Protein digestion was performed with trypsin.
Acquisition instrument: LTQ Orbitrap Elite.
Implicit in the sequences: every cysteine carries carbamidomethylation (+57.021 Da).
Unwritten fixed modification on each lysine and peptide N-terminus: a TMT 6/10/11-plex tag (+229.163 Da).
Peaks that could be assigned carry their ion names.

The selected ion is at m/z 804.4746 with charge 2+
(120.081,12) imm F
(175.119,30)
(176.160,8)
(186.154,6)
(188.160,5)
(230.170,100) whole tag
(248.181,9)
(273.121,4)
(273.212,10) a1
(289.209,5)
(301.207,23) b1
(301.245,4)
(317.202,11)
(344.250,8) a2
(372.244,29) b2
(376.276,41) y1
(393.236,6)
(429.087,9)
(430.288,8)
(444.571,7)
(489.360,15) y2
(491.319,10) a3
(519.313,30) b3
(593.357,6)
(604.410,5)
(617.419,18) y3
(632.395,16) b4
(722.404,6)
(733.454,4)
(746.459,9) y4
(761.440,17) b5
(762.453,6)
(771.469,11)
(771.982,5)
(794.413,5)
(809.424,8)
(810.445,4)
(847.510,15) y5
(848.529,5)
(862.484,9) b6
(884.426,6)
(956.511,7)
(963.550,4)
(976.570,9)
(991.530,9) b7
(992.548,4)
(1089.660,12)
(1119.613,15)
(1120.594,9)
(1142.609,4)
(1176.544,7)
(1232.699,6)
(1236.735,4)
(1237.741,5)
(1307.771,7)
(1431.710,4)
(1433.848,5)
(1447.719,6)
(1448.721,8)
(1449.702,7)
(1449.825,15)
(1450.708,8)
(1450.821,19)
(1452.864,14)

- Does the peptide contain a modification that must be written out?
  No, nothing to report.

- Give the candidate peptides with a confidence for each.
  AAFLETEQLK (very high, 99%)

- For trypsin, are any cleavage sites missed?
  No missed sites.